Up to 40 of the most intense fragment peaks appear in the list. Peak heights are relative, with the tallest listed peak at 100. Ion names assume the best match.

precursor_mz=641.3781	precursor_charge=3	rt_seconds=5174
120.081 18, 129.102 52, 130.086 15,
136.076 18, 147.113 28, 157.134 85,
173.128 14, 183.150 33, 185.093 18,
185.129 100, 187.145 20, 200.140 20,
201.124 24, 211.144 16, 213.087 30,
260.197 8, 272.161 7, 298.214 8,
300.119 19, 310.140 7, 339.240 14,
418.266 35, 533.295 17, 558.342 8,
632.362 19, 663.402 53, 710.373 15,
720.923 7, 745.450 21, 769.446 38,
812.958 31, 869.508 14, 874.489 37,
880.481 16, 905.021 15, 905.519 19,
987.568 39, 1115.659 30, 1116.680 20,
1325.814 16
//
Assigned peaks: 129.102 = y1-H2O+, 130.086 = y1-NH3+, 147.113 = y1+, 157.134 = a2+, 183.150 = int(PI-CO), 185.093 = int(SP), 185.129 = b2+, 201.124 = y4-NH3++, 211.144 = int(PI), 213.087 = int(PD), 260.197 = y2+, 272.161 = int(ALS), 298.214 = b3+, 300.119 = int(SPD), 310.140 = int(PDP), 339.240 = int(PIK), 418.266 = y4+, 533.295 = y5+, 558.342 = y10++, 632.362 = y6+, 663.402 = y12++, 720.923 = y13++, 745.450 = y7+, 769.446 = y14++, 812.958 = y15++, 869.508 = y16++, 874.489 = y8+, 905.021 = y17++, 905.519 = y17++ isotope, 987.568 = y9+, 1115.659 = y10+, 1325.814 = y12+
Ranked matches: {"LALSPDPIKIELVDGTIK": "very high"}
Bond coverage: 15 of 17
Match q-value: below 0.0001
Protein match: threonine--tRNA ligase (LOC101257168, A0A3Q7H4V4)
Species: Solanum lycopersicum
Observed mass: 1921.112 Da

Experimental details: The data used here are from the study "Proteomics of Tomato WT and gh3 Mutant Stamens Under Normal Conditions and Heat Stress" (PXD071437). Taxon: Solanum lycopersicum. Conditions of this sample: strain: Micro-Tom; material: stamens from 10 mm floral buds. Enzyme used for proteolysis: trypsin. MS used: Q Exactive.